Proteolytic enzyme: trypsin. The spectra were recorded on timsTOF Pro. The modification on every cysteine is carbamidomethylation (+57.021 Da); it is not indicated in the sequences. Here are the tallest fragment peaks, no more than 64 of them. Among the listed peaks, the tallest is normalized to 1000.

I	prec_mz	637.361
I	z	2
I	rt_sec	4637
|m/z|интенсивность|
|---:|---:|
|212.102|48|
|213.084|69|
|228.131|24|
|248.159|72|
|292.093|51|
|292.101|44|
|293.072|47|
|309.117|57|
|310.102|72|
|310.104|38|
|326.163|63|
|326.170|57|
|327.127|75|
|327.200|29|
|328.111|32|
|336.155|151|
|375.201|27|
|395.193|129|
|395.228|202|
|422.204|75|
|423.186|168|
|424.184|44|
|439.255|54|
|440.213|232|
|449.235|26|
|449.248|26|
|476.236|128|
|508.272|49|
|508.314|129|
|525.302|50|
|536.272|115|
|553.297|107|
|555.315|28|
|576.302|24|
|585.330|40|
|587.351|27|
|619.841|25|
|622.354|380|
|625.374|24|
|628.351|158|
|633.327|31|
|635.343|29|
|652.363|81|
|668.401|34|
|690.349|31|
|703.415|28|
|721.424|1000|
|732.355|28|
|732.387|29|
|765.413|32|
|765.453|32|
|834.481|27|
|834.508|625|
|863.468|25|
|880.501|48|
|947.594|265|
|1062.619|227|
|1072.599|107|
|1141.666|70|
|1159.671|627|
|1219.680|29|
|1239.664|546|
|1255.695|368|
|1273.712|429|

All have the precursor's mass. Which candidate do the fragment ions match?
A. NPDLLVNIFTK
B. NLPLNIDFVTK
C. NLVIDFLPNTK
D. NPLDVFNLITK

NPDLLVNIFTK, candidate A. Totals of matched b and y ions: 14 for A, 3 for B, 5 for C and 6 for D.

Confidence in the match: almost certain
Peaks accounted for: y2 at 248.159, y3 at 395.228, y4 at 508.314, y5 at 622.354, y6 at 721.424, y7 at 834.508, y8 at 947.594, y9 at 1062.619, y10 at 1159.671, b2 at 212.102, b3 at 327.127, b4 at 440.213, b5 at 553.297, b6 at 652.363, y6-H2O at 703.415, y10-H2O at 1141.666, b3-H2O at 309.117, b3-NH3 at 310.104, b4-H2O at 422.204, b4-NH3 at 423.186, b5-NH3 at 536.272, b6-NH3 at 635.343, a5 at 525.302, parent-H2O²⁺ at 628.351, parent at 1273.712, int(PDL) at 326.170, int(LVN) at 327.200, int(NIF) at 375.201, int(PDLL) at 439.255